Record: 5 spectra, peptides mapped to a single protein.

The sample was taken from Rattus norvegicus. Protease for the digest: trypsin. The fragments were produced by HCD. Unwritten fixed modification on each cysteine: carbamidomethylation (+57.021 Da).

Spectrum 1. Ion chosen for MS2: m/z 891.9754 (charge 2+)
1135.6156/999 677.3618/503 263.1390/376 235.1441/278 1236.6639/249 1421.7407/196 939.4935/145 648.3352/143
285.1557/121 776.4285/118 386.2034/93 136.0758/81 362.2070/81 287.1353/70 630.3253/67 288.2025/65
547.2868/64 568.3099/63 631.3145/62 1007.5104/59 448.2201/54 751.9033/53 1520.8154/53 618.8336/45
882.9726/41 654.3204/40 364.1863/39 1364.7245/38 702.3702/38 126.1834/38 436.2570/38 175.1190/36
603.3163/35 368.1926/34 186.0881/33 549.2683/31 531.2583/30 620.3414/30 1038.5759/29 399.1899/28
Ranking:
1) YVVGQTPVYVPYEIR	99%
Peaks accounted for:
1135.6156/999 [y(9)] 677.3618/503 [y(5)] 263.1390/376 [b(2)] 235.1441/278 [a(2)] 1236.6639/249 [y(10)] 1421.7407/196 [y(12)] 939.4935/145 [y(7)] 648.3352/143 [b(6)]
285.1557/121 [internal-VGQ] 776.4285/118 [y(6)] 386.2034/93 [internal-VGQT] 136.0758/81 [imm(Y)] 362.2070/81 [b(3)] 287.1353/70 [internal-GQT] 630.3253/67 [b(6)-H2O] 288.2025/65 [y(2)]
547.2868/64 [b(5)] 568.3099/63 [y(9)(2+)] 631.3145/62 [b(6)-NH3] 1007.5104/59 [b(9)] 448.2201/54 [unknown] 751.9033/53 [y(13)-H2O(2+)] 1520.8154/53 [y(13)] 618.8336/45 [y(10)(2+)]
882.9726/41 [p-H2O(2+)] 654.3204/40 [unknown] 364.1863/39 [unknown] 1364.7245/38 [y(11)] 702.3702/38 [y(12)-H2O(2+)] 126.1834/38 [unknown] 436.2570/38 [unknown] 175.1190/36 [y(1)]
603.3163/35 [unknown] 368.1926/34 [unknown] 186.0881/33 [internal-GQ] 549.2683/31 [unknown] 531.2583/30 [unknown] 620.3414/30 [a(6)] 1038.5759/29 [unknown] 399.1899/28 [unknown]

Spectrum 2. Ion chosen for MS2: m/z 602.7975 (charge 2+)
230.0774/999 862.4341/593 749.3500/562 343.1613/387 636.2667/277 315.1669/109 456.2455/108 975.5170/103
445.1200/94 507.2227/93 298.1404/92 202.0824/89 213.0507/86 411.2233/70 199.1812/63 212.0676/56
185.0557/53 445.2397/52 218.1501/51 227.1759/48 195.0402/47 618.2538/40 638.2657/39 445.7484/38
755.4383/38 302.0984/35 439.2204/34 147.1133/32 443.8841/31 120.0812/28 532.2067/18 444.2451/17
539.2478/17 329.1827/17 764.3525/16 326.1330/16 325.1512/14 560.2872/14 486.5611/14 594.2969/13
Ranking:
1) DNILIECEAK	99%
Peaks accounted for:
230.0774/999 [b(2)] 862.4341/593 [y(7)] 749.3500/562 [y(6)] 343.1613/387 [b(3)] 636.2667/277 [y(5)] 315.1669/109 [a(3)] 456.2455/108 [b(4)] 975.5170/103 [y(8)]
445.1200/94 [unknown] 507.2227/93 [y(4)] 298.1404/92 [unknown] 202.0824/89 [a(2)] 213.0507/86 [b(2)-NH3] 411.2233/70 [unknown] 199.1812/63 [internal-IL-CO] 212.0676/56 [b(2)-H2O]
185.0557/53 [unknown] 445.2397/52 [unknown] 218.1501/51 [y(2)] 227.1759/48 [internal-IL] 195.0402/47 [unknown] 618.2538/40 [y(5)-H2O] 638.2657/39 [unknown] 445.7484/38 [unknown]
755.4383/38 [unknown] 302.0984/35 [unknown] 439.2204/34 [b(4)-NH3] 147.1133/32 [y(1)] 443.8841/31 [unknown] 120.0812/28 [unknown] 532.2067/18 [internal-IECE] 444.2451/17 [unknown]
539.2478/17 [unknown] 329.1827/17 [y(3)-H2O] 764.3525/16 [unknown] 326.1330/16 [b(3)-NH3] 325.1512/14 [b(3)-H2O] 560.2872/14 [unknown] 486.5611/14 [unknown] 594.2969/13 [unknown]

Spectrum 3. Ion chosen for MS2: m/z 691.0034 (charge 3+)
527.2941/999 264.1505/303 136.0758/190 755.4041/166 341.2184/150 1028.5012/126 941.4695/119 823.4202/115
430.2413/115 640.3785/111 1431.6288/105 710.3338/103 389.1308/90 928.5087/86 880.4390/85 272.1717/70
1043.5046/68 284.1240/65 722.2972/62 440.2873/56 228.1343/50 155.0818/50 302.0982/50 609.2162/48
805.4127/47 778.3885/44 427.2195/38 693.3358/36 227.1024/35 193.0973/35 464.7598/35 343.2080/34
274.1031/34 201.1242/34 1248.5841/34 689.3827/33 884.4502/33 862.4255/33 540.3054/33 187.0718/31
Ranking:
1) GPEPETVIGYSGEDLPSAPR	99%
Peaks accounted for:
527.2941/999 [y(5)] 264.1505/303 [y(5)(2+)] 136.0758/190 [imm(Y)] 755.4041/166 [y(7)] 341.2184/150 [unknown] 1028.5012/126 [y(10)] 941.4695/119 [y(9)] 823.4202/115 [b(8)]
430.2413/115 [y(4)] 640.3785/111 [y(6)] 1431.6288/105 [b(14)] 710.3338/103 [b(7)] 389.1308/90 [internal-SGED] 928.5087/86 [unknown] 880.4390/85 [b(9)] 272.1717/70 [y(2)]
1043.5046/68 [b(10)] 284.1240/65 [b(3)] 722.2972/62 [unknown] 440.2873/56 [unknown] 228.1343/50 [unknown] 155.0818/50 [b(2)] 302.0982/50 [internal-GED] 609.2162/48 [unknown]
805.4127/47 [b(8)-H2O] 778.3885/44 [unknown] 427.2195/38 [internal-PETV] 693.3358/36 [unknown] 227.1024/35 [internal-PE] 193.0973/35 [unknown] 464.7598/35 [unknown] 343.2080/34 [y(3)]
274.1031/34 [internal-SGE] 201.1242/34 [internal-TV] 1248.5841/34 [y(12)] 689.3827/33 [unknown] 884.4502/33 [y(8)] 862.4255/33 [b(9)-H2O] 540.3054/33 [internal-PETVI] 187.0718/31 [internal-GE]

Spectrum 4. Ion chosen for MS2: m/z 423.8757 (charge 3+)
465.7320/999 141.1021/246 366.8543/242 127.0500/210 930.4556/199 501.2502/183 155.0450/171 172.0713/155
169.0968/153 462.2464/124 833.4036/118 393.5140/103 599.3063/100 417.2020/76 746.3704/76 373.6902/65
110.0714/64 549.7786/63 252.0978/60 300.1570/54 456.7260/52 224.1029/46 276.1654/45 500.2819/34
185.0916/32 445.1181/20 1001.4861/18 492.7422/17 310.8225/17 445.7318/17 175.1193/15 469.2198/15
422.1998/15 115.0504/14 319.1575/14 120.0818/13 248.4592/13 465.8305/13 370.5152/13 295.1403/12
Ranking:
1) GNPAPSFHWTR	99%
Peaks accounted for:
465.7320/999 [y(7)(2+)] 141.1021/246 [internal-PA-CO] 366.8543/242 [y(9)(3+)] 127.0500/210 [unknown] 930.4556/199 [y(7)] 501.2502/183 [y(8)(2+)] 155.0450/171 [b(2)-NH3] 172.0713/155 [b(2)]
169.0968/153 [internal-PA] 462.2464/124 [y(3)] 833.4036/118 [y(6)] 393.5140/103 [unknown] 599.3063/100 [y(4)] 417.2020/76 [y(6)(2+)] 746.3704/76 [y(5)] 373.6902/65 [y(5)(2+)]
110.0714/64 [imm(H)] 549.7786/63 [y(9)(2+)] 252.0978/60 [b(3)-NH3] 300.1570/54 [y(4)(2+)] 456.7260/52 [y(7)-H2O(2+)] 224.1029/46 [unknown] 276.1654/45 [y(2)] 500.2819/34 [unknown]
185.0916/32 [internal-PS] 445.1181/20 [unknown] 1001.4861/18 [y(8)] 492.7422/17 [y(8)-NH3(2+)] 310.8225/17 [unknown] 445.7318/17 [unknown] 175.1193/15 [y(1)] 469.2198/15 [internal-PSFH]
422.1998/15 [unknown] 115.0504/14 [unknown] 319.1575/14 [unknown] 120.0818/13 [imm(F)] 248.4592/13 [unknown] 465.8305/13 [unknown] 370.5152/13 [unknown] 295.1403/12 [unknown]

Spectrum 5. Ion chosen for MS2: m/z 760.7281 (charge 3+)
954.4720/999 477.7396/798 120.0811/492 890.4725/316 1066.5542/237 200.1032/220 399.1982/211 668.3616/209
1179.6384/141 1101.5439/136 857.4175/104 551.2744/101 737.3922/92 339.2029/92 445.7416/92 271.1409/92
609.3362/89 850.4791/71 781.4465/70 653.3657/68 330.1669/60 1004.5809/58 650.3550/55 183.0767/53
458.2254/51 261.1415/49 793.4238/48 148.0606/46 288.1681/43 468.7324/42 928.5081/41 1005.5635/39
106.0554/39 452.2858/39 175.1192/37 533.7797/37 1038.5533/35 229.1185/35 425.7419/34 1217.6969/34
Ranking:
1) AQAQPIQLTDLFPGM[Oxidation]TYTLR	99%
Peaks accounted for:
954.4720/999 [y(8)] 477.7396/798 [y(8)(2+)] 120.0811/492 [imm(F)] 890.4725/316 [y(8)-CH4SO] 1066.5542/237 [b(10)] 200.1032/220 [b(2)] 399.1982/211 [b(4)] 668.3616/209 [internal-PIQLTD]
1179.6384/141 [b(11)] 1101.5439/136 [y(9)] 857.4175/104 [y(7)] 551.2744/101 [y(9)(2+)] 737.3922/92 [b(7)] 339.2029/92 [internal-QPI] 445.7416/92 [y(8)-CH4SO(2+)] 271.1409/92 [b(3)]
609.3362/89 [b(6)] 850.4791/71 [b(8)] 781.4465/70 [unknown] 653.3657/68 [y(5)] 330.1669/60 [internal-LTD] 1004.5809/58 [unknown] 650.3550/55 [unknown] 183.0767/53 [b(2)-NH3]
458.2254/51 [internal-QLTD] 261.1415/49 [unknown] 793.4238/48 [y(7)-CH4SO] 148.0606/46 [unknown] 288.1681/43 [unknown] 468.7324/42 [y(8)-H2O(2+)] 928.5081/41 [unknown] 1005.5635/39 [unknown]
106.0554/39 [unknown] 452.2858/39 [internal-PIQL] 175.1192/37 [y(1)] 533.7797/37 [unknown] 1038.5533/35 [a(10)] 229.1185/35 [internal-DL] 425.7419/34 [unknown] 1217.6969/34 [unknown]

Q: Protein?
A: Neurofascin (Nfasc, P97685).

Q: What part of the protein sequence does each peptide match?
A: DNILIECEAK (57-66), GNPAPSFHWTR (67-77), YVVGQTPVYVPYEIR (786-800), GPEPETVIGYSGEDLPSAPR (810-829), AQAQPIQLTDLFPGMTYTLR (1057-1076).

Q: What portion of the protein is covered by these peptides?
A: Covered: 76 of 1240 residues = 6%.